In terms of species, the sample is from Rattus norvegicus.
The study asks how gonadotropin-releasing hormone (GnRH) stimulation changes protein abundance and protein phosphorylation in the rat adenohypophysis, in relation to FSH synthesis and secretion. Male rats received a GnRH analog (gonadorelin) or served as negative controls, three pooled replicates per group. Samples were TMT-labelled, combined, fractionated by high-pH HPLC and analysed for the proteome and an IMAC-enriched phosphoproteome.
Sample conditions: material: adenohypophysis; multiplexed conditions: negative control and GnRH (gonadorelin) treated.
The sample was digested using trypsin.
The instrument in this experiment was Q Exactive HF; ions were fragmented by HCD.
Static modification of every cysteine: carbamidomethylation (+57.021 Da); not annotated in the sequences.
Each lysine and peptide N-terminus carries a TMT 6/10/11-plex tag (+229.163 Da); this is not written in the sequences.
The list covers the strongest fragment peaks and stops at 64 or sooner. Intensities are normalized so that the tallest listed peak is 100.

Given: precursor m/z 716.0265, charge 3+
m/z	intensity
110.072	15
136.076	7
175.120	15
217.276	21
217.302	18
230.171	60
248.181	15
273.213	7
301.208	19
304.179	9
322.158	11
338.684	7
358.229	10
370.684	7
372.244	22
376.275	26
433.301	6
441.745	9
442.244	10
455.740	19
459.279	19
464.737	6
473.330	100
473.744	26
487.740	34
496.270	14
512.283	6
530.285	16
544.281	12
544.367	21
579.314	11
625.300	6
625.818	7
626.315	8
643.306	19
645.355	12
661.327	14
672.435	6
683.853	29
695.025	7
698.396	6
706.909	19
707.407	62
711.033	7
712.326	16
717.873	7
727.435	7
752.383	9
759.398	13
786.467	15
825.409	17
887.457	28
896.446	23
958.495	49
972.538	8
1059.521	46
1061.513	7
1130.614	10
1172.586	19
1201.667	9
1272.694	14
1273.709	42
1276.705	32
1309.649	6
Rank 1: HEM(ox)PPHIYAISESAYR
Confidence: secure, 99%
Mods: oxidation on M3; Elemental formula: C93[13C]4H145N24[15N]O28S; Calculated mass: 2145.0516 Da; Precursor error: +2.8 ppm; Share of listed intensity explained: 32%; Order taken from the database: H1-E2, E12-Y15
Peaks accounted for: Imm-H (110.072), Imm-Y (136.076), y(1) (175.120), tag ion (230.171), b(3) 2+ (322.158), b(4) 2+ (370.684), b(6) 2+ (487.740), b(2) (496.270), b(7) 2+ (544.281), y(5) (625.300), b(8) 2+ (625.818), b(8) 2+ isotope (626.315), b(3) (643.306), b(9) 2+ (661.327), y(6) (712.326), b(10) 2+ (717.873), y(13) 2+ (752.383), y(7) (825.409), y(8) (896.446), y(9) (1059.521), y(10) (1172.586), y(11) (1309.649)
Probably co-isolated: AASWNQAPK (2+, m/z 715.91): b(2) (372.244), y(1) (376.275), b(3) (459.279), y(2) (473.330), y(3) (544.367), b(4) (645.355), b(5) (759.398), y(5) (786.467), b(6) (887.457), b(7) (958.495), y(8) (1130.614)